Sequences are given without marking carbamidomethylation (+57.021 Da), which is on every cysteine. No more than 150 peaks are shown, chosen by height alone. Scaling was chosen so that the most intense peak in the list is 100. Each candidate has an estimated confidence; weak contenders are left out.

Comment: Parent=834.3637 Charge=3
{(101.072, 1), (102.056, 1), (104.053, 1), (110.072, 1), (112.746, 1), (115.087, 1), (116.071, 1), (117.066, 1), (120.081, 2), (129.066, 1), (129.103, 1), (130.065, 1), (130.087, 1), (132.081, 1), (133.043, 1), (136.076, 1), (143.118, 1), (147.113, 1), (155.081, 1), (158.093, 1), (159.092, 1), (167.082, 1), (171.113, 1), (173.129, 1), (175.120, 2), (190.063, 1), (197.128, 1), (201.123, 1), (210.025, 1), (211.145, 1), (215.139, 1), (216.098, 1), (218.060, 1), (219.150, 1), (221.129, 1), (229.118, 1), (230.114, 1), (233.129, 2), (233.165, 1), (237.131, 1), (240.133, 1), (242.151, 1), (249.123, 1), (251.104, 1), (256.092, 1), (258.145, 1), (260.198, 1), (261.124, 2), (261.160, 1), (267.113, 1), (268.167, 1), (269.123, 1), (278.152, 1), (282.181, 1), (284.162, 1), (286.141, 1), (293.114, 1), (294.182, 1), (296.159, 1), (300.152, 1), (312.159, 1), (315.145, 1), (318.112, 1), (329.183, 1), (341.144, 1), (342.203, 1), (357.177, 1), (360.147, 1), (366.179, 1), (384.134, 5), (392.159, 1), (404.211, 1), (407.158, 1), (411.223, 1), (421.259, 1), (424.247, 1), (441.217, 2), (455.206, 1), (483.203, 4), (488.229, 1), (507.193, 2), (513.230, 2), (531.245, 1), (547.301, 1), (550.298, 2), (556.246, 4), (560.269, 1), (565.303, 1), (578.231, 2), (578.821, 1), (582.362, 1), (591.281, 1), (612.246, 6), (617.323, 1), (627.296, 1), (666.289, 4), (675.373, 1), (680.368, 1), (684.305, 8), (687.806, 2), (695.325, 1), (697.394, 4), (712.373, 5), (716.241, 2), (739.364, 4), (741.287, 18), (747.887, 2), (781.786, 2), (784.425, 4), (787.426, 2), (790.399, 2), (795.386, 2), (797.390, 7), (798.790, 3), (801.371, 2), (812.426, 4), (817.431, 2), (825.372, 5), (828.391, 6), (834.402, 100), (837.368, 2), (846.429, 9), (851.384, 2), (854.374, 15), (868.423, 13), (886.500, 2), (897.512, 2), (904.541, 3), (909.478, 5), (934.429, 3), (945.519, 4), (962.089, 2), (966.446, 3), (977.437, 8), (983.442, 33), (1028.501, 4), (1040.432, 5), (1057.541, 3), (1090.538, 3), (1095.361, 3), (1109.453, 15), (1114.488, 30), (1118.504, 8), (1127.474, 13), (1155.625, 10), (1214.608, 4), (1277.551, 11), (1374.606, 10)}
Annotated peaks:
y1 +K: 147.113
y2 +M: 278.152
y3 +Y: 441.217
y4 +D: 556.246
y5 +Q: 684.305
y6 +I: 797.390
y7 +A: 868.423
y8 +D: 983.442
y9 +M: 1114.488
y10 +Y: 1277.551
y11 +P: 1374.606
y11++: 687.806
b3 +DMH: 384.134
b4 +V: 483.203
b5 +E: 612.246
b6 +E: 741.287
b7 +I: 854.374
b9 +EG: 1040.432
b10 +S: 1127.474
y1-H2O: 129.103
y1-NH3: 130.087
y2-NH3: 261.124
y5-H2O: 666.289
y7-NH3: 851.384
b10-H2O: 1109.453
a4: 455.206
VE-CO internal: 201.123
VE internal: 229.118
IQ internal: 242.151
MDA internal: 318.112
IQD internal: 357.177
HVE internal: 366.179
QDY internal: 407.158
PYMD internal: 507.193
PYMDA internal: 578.231
immonium Q: 101.072
immonium E: 102.056
immonium M: 104.053
immonium H: 110.072
immonium Y: 136.076
Putative peptide: DMHVEEIEGSPYMDAIQDYMK, 0.99
Modified residues: none
Elemental formula: C107H161N25O38S3
Monoisotopic mass: 2500.0596 Da
Precursor mass error: +3.8 ppm
Backbone bonds with an ion: 17 of 20
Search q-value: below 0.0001
Observed mass: 2500.069 Da

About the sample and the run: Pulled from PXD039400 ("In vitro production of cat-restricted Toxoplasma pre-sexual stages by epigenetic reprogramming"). The study covers Homo sapiens and Toxoplasma gondii RH. Cleaved with trypsin. Acquisition was done on Q Exactive HF.